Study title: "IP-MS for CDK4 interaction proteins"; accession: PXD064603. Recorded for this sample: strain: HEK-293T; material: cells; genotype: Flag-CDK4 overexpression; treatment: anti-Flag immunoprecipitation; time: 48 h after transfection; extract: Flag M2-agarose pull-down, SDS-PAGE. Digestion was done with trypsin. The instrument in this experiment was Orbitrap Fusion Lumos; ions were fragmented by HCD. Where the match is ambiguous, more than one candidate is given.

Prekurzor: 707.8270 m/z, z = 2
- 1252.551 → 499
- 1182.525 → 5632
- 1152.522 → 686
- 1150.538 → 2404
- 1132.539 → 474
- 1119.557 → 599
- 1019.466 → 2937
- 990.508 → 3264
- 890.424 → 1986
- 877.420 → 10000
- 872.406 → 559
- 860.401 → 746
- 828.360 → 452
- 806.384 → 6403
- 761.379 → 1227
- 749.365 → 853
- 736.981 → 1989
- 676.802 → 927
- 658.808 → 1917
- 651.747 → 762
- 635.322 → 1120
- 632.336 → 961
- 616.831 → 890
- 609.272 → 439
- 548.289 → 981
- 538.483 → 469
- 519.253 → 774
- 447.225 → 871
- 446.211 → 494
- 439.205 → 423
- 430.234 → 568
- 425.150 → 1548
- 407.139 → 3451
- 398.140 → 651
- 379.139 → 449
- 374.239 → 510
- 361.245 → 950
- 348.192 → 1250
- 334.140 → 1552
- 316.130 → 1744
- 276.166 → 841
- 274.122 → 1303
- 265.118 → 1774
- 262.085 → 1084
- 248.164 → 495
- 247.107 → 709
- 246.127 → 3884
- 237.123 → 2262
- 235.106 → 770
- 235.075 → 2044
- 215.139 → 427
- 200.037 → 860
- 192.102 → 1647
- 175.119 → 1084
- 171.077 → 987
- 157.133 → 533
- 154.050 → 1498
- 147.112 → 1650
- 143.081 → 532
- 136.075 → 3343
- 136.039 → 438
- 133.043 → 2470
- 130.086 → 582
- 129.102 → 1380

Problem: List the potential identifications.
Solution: YTC[Carbamidomethyl]IAGNSC[Propionamide]NIK (prob. 0.90)

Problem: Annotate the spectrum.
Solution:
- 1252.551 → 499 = ?
- 1182.525 → 5632 = ?
- 1152.522 → 686 = ?
- 1150.538 → 2404 = y10
- 1132.539 → 474 = y10-H2O
- 1119.557 → 599 = ?
- 1019.466 → 2937 = ?
- 990.508 → 3264 = y9
- 890.424 → 1986 = ?
- 877.420 → 10000 = y8
- 872.406 → 559 = ?
- 860.401 → 746 = y8-NH3
- 828.360 → 452 = ?
- 806.384 → 6403 = y7
- 761.379 → 1227 = ?
- 749.365 → 853 = y6
- 736.981 → 1989 = ?
- 676.802 → 927 = ?
- 658.808 → 1917 = ?
- 651.747 → 762 = ?
- 635.322 → 1120 = y5
- 632.336 → 961 = ?
- 616.831 → 890 = ?
- 609.272 → 439 = b5
- 548.289 → 981 = y4
- 538.483 → 469 = ?
- 519.253 → 774 = ?
- 447.225 → 871 = ?
- 446.211 → 494 = internal TC[Carbamidomethyl]IA
- 439.205 → 423 = ?
- 430.234 → 568 = ?
- 425.150 → 1548 = b3
- 407.139 → 3451 = b3-H2O
- 398.140 → 651 = ?
- 379.139 → 449 = ?
- 374.239 → 510 = y3
- 361.245 → 950 = ?
- 348.192 → 1250 = ?
- 334.140 → 1552 = ?
- 316.130 → 1744 = ?
- 276.166 → 841 = ?
- 274.122 → 1303 = internal C[Carbamidomethyl]I
- 265.118 → 1774 = b2
- 262.085 → 1084 = internal TC[Carbamidomethyl]
- 248.164 → 495 = ?
- 247.107 → 709 = b2-H2O
- 246.127 → 3884 = internal C[Carbamidomethyl]I-CO
- 237.123 → 2262 = a2
- 235.106 → 770 = ?
- 235.075 → 2044 = ?
- 215.139 → 427 = ?
- 200.037 → 860 = ?
- 192.102 → 1647 = ?
- 175.119 → 1084 = ?
- 171.077 → 987 = ?
- 157.133 → 533 = ?
- 154.050 → 1498 = ?
- 147.112 → 1650 = y1
- 143.081 → 532 = ?
- 136.075 → 3343 = imm Y
- 136.039 → 438 = ?
- 133.043 → 2470 = imm C(cam)
- 130.086 → 582 = y1-NH3
- 129.102 → 1380 = y1-H2O

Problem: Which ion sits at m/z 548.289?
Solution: m/z 548.289 is labelled y4, which refers to the last 4 residues (CNIK), charge 1+.